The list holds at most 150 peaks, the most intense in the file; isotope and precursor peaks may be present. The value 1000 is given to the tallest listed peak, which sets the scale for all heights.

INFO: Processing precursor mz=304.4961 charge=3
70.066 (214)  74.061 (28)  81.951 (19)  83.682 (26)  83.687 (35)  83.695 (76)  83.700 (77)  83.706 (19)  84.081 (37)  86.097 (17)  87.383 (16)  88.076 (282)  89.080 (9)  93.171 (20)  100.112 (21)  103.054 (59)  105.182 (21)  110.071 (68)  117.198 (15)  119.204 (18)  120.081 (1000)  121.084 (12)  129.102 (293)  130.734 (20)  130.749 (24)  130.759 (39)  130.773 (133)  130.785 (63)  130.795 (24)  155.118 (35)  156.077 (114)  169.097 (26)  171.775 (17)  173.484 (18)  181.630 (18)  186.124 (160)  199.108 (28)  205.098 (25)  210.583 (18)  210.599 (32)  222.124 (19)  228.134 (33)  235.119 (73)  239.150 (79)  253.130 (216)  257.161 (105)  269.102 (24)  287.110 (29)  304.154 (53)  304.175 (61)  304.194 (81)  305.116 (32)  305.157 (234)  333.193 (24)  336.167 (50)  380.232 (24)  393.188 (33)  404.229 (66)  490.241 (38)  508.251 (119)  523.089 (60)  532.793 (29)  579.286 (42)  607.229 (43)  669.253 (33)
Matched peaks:
| m/z | ion |
|---|---|
| 70.066 | imm P |
| 74.061 | imm T |
| 84.081 | imm K-NH3 |
| 110.071 | imm H |
| 120.081 | imm F |
| 121.084 | imm F iso1 |
| 156.077 | y1 |
| 169.097 | int AP |
| 186.124 | int GK |
| 199.108 | int TP |
| 205.098 | b2 |
| 235.119 | y2-H2O |
| 253.130 | y2 |
| 257.161 | int GKA |
| 333.193 | b3 |
| 336.167 | y3-H2O |
| 393.188 | y4-H2O |
| 404.229 | b4 |
| 490.241 | y5-H2O |
| 508.251 | y5 |
| 579.286 | y6 |
Candidate peptides:
  FGKAPGTPH 0.99
Modified residues: none | Formula: C42H62N12O11 | Precursor mass error: +0.4 ppm | Share of listed intensity explained: 52% | Backbone bonds with an ion: 5 of 8 | Protein match: Large ribosomal subunit protein eL18 (RPL18, Q07020) | Location: 152-160 | Protein's organism: Homo sapiens | Stretches of unproven order: F1-G2, P5-T7

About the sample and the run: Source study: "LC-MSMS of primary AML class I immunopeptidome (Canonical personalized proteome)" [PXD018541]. The material is from Homo sapiens. Recorded for this sample: material: leukemic blasts; clinical group: acute myeloid leukemia; extract: MHC class I peptides. Digestion enzyme: none used. The spectra were recorded on Q Exactive HF.